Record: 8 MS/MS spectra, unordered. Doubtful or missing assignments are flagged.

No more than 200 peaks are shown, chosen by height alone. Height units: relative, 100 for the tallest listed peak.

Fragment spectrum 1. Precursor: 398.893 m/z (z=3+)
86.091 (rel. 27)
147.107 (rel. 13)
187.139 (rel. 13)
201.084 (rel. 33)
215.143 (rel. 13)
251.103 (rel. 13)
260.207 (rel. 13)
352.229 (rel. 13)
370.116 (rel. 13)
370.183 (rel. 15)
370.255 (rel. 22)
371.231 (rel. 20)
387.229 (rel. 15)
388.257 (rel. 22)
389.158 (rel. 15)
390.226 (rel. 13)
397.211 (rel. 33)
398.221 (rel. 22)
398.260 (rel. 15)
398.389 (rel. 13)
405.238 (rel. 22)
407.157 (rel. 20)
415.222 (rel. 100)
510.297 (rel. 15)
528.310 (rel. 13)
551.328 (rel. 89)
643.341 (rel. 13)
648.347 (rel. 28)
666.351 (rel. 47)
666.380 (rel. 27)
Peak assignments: 388.257 y3 +QLK, 551.328 y4 +Y, 666.351 y5 +D, 390.226 y6 2+ +L, 201.084 b2 +AE, 415.222 b4 +IT, 528.310 b5 +L, 643.341 b6 +D, 371.231 y3-NH3, 648.347 y5-H2O, 397.211 b4-H2O, 510.297 b5-H2O, 387.229 a4, 215.143 int IT, 407.157 int DYQ
Best hit: AEITLDYQLK as its M+1 isotope
ID confidence: 0.98
Other contenders: none
Mods: none
Intensity explained: 65%
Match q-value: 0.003
Organism: Escherichia coli
Order not fixed by the main ion series: A1-E2, I3-T4, Q8-K10

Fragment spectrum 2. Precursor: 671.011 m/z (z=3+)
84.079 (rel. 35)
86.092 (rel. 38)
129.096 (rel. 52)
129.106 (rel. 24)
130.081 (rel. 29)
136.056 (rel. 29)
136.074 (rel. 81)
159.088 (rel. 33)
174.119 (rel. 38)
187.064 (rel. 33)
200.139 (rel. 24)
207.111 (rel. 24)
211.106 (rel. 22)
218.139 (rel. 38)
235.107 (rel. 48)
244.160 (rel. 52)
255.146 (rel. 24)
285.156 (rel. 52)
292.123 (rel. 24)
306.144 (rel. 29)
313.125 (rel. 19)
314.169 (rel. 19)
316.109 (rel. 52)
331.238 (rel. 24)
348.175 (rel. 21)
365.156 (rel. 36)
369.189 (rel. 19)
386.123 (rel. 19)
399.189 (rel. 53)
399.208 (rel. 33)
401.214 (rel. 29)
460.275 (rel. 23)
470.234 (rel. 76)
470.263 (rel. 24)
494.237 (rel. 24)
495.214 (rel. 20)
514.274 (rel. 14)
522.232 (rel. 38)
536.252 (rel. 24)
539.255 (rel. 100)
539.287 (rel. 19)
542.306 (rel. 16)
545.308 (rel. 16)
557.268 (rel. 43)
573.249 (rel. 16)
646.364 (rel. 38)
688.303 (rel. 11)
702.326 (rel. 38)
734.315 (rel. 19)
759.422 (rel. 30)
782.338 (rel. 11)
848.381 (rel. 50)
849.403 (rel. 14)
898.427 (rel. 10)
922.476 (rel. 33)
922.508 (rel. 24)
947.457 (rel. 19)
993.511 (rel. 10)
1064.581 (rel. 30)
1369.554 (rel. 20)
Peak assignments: 331.238 y3 +IAK, 460.275 y4 +E, 759.422 y7 +LAD, 922.476 y8 +Y, 993.511 y9 +A, 1064.581 y10 +A, 285.156 b2 +[Carbamidomethyl]-VQ, 470.234 b4 +NA, 557.268 b5 +S, 848.381 b7 +YQ, 947.457 b8 +V, 200.139 y2-H2O, 539.255 b5-H2O, 702.326 b6-H2O, 306.144 int AAY, 314.169 int EIA, 84.079 imm(K-NH3), 136.074 imm(Y)
Best hit: [Carbamidomethyl]-VQNASYQVAAYLADEIAK
ID confidence: 0.75
Other contenders: anything else [0.25]

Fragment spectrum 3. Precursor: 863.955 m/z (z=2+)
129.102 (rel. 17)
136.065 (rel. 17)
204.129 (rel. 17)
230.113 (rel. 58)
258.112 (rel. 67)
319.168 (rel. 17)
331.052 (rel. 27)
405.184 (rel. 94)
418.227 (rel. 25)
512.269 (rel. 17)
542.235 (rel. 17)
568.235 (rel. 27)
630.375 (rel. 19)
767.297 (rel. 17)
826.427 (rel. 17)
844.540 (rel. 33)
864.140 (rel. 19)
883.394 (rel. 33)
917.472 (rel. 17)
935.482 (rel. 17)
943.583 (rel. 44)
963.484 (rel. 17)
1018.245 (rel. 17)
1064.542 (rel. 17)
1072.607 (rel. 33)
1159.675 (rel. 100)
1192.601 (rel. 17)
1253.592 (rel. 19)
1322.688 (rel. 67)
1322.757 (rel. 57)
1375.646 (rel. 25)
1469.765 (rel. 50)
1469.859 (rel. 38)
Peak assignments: 418.227 y4, 630.375 y6 +IV, 943.583 y9 +VLT, 1072.607 y10 +E, 1159.675 y11 +S, 1469.765 y13 +FY, 258.112 b2 +[Carbamidomethyl]-AE, 405.184 b3 +F, 568.235 b4 +Y, 883.394 b7 +SEV, 129.102 y1-H2O, 1192.601 b10-H2O, 230.113 a2
Best hit: [Carbamidomethyl]-AEFYSEVLTIVVDGK
ID confidence: 0.70
Other contenders: anything else [0.30]

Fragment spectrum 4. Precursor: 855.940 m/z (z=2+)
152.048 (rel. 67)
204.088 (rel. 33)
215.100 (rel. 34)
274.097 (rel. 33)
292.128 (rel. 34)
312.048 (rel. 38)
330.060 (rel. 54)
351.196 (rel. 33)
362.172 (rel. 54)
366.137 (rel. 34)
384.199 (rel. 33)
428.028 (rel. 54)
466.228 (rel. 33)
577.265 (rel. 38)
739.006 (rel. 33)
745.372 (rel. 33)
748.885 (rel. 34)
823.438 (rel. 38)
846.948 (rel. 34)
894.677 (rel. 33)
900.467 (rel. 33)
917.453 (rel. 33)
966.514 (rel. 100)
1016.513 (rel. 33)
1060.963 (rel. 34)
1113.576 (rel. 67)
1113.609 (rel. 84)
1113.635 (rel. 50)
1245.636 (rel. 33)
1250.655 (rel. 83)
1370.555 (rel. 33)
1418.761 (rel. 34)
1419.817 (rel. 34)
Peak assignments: no assignments
Best hit: none found

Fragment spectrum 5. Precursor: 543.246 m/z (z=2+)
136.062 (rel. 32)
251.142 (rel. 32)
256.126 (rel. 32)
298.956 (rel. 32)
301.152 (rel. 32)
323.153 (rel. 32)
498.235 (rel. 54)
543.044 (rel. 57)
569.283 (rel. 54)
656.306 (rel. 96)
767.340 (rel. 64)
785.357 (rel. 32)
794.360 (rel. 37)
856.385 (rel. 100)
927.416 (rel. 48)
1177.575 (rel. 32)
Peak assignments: 498.235 y5, 569.283 y6 +A, 656.306 y7 +S, 785.357 y8 +E, 856.385 y9 +A, 927.416 y10 +A, 301.152 b4, 767.340 y8-H2O
Best hit: ASAAESAGGHLD
ID confidence: 0.90
Other contenders: none
Mods: none
Intensity explained: 63%
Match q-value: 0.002
Organism: Escherichia coli
Cleavage: one end was not made by the enzyme
Order not fixed by the main ion series: A1-S2, G8-D12

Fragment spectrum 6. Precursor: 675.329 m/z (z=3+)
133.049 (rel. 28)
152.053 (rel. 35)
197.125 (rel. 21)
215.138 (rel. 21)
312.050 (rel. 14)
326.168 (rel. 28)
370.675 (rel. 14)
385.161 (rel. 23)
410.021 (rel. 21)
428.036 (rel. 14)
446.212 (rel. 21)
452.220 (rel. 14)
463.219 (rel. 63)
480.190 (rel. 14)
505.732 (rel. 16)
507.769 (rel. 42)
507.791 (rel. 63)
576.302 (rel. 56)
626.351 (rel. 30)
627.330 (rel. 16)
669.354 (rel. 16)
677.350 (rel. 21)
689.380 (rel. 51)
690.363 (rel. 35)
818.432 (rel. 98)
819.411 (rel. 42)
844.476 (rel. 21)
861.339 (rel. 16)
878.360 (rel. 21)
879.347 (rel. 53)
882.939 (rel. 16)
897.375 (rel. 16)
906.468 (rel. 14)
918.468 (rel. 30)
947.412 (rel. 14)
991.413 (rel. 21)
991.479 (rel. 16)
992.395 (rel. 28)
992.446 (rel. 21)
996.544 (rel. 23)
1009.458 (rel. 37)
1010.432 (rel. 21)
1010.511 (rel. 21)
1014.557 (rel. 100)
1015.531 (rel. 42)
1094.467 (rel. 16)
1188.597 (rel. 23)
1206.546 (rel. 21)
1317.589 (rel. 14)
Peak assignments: 463.219 y3 +QC[Carbamidomethyl]R, 576.302 y4 +I, 689.380 y5 +L, 818.432 y6 +E, 1014.557 y8 +PV, 507.769 y8 2+, 690.363 y11 2+ +HN[Deamidated]I, 897.375 b7, 1010.432 b8 +I, 505.732 b8 2+, 1206.546 b10 +PV, 996.544 y8-H2O, 385.161 b3-H2O, 879.347 b7-H2O, 992.446 b8-H2O, 1317.589 b11-H2O, 215.138 a2
Best hit: ELC[Carbamidomethyl]QNHN[Deamidated]IPVELIQC[Carbamidomethyl]R
ID confidence: 0.40
Other contenders: anything else [0.60]

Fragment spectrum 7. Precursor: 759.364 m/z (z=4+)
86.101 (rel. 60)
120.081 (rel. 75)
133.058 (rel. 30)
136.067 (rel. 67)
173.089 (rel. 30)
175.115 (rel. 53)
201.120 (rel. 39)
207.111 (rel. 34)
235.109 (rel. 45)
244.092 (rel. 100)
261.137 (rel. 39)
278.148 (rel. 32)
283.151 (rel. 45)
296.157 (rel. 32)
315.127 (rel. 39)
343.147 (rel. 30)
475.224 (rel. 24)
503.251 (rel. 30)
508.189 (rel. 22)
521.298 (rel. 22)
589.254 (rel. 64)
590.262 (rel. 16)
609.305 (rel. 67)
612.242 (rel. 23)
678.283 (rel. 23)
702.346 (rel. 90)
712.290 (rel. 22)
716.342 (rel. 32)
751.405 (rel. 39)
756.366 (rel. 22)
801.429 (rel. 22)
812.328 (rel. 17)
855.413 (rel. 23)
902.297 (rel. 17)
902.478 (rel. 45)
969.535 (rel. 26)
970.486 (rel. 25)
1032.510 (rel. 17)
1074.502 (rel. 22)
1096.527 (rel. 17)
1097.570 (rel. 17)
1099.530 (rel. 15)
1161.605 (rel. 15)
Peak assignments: 175.115 y1 +R, 475.224 y4 +NEG, 589.254 y5 +N, 702.346 y6 +I, 801.429 y7 +V, 902.478 y8 +T, 1074.502 y10 +DG, 173.089 b2 +TA, 1096.527 b10, 315.127 int ENA, 120.081 imm(F), 590.262 y5 isotope
Best hit: TAIM[Oxidation]ENAHLVLSAASFAESDGTVINNEGR as its M+1 isotope
ID confidence: 0.65
Other contenders: TAIM[Oxidation]EN[Deamidated]AHLVLSAASFAESDGTVINNEGR [0.20]
Organism: Escherichia coli

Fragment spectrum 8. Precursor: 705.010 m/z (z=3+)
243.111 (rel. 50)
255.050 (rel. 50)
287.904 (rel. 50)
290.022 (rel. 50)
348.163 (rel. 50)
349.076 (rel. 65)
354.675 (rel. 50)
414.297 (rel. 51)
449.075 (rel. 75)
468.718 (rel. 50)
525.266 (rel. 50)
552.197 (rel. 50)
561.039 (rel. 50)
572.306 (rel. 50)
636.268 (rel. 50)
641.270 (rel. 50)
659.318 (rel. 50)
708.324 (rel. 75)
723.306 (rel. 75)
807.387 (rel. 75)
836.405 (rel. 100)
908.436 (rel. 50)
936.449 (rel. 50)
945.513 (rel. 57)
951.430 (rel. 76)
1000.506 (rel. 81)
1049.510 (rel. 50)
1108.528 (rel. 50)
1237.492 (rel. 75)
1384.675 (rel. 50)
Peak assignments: 636.268 y5, 807.387 b8, 468.718 b9 2+ +E, 1049.510 b10 +I, 348.163 b3-NH3
Best hit: NHLN[Deamidated]GNGVEIIDISPM[Oxidation]GC[Carbamidomethyl]R
ID confidence: 0.15
Other contenders: NHLNGN[Deamidated]GVEIIDISPM[Oxidation]GC[Carbamidomethyl]R [0.15]; anything else [0.70]

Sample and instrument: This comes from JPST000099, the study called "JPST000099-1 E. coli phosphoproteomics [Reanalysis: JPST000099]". Origin (species): Escherichia coli. The proteins underwent trypsin digestion. Instrument used: TripleTOF 5600.